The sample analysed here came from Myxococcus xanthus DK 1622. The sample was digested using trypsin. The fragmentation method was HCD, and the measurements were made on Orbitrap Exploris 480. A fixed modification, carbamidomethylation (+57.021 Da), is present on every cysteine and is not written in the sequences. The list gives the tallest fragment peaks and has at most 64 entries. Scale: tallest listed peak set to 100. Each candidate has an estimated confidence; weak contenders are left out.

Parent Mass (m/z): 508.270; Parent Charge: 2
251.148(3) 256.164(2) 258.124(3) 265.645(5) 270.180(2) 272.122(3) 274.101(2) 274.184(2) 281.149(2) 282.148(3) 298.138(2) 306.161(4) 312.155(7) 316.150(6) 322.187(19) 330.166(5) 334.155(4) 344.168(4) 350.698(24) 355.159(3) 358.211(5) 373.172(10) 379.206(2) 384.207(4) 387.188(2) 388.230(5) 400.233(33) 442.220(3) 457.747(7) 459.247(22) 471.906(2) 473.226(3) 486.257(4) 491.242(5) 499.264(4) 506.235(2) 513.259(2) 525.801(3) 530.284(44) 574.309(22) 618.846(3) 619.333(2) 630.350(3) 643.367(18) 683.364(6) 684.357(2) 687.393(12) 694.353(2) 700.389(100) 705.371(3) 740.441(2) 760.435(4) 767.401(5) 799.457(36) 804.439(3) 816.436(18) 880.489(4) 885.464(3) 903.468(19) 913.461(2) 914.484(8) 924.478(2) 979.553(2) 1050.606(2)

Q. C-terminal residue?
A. R = arginine.

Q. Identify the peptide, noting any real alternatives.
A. TDVGLAHFR [99%]

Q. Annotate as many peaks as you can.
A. 322.187 (y2), 459.247 (y3), 530.284 (y4), 265.645 (y4++), 643.367 (y5), 700.389 (y6), 350.698 (y6++), 799.457 (y7), 400.233 (y7++), 914.484 (y8), 457.747 (y8++), 316.150 (b3), 373.172 (b4), 486.257 (b5), 694.353 (b7), 442.220 (y3-NH3), 513.259 (y4-NH3), 683.364 (y6-NH3), 298.138 (b3-H2O), 355.159 (b4-H2O), 499.264 (parent-H2O++), 270.180 (int VGL), 272.122 (int DVG)

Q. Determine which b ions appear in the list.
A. b3, b4, b5 and b7.

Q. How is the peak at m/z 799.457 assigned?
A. The ion observed at m/z 799.457 is y7. It represents the last 7 residues (VGLAHFR), charge 1+.

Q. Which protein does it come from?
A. Restriction/modification enzyme (MXAN_1808, Q1DBB9), residues 1442 to 1450.

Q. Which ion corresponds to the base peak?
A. m/z: 700.389 | Ion: y6 | Description: the last 6 residues (GLAHFR), charge 1+